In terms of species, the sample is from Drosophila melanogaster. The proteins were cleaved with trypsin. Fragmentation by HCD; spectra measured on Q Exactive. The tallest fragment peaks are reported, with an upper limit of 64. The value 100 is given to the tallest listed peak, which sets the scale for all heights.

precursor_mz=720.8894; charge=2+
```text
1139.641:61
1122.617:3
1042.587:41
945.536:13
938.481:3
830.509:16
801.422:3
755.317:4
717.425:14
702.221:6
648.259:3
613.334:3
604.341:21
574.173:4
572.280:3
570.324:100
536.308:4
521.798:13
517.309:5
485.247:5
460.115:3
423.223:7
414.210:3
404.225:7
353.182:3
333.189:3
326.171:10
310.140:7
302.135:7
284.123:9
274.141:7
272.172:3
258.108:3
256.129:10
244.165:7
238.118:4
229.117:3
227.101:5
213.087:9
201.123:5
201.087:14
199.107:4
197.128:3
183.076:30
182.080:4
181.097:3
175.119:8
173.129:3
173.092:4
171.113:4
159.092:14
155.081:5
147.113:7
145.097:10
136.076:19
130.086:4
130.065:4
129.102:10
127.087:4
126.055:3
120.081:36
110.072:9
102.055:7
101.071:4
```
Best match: (ac)-SATPPDLLSLAASR (confidence 99%)
Chemical formula: C62H105N17O22
Error: +1.6 ppm
Share of listed intensity explained: 68%
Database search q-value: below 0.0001
Order taken from the database: S1-A2, A12-S13
Peak assignments: 570.324 y11^2, 1139.641 y11, 1042.587 y10, 183.076 b2-H2O, 604.341 y6, 830.509 y8, 717.425 y7, 201.087 b2, 521.798 y10^2, 945.536 y9, 326.171 PDL internal, 284.123 b3-H2O, 213.087 PD internal, 175.119 y1, 274.141 a3, 302.135 b3, 310.140 PPD internal, 102.055 a1, 423.223 PPDL internal, 404.225 y4, 201.123 LS internal, 517.309 y5, 536.308 PPDLL internal, 199.107 TP internal, 173.092 a2, 171.113 TP-CO internal, 1122.617 y11-NH3, 333.189 y3, 229.117 DL internal, 181.097 TP-H2O internal, 173.129 LS-CO internal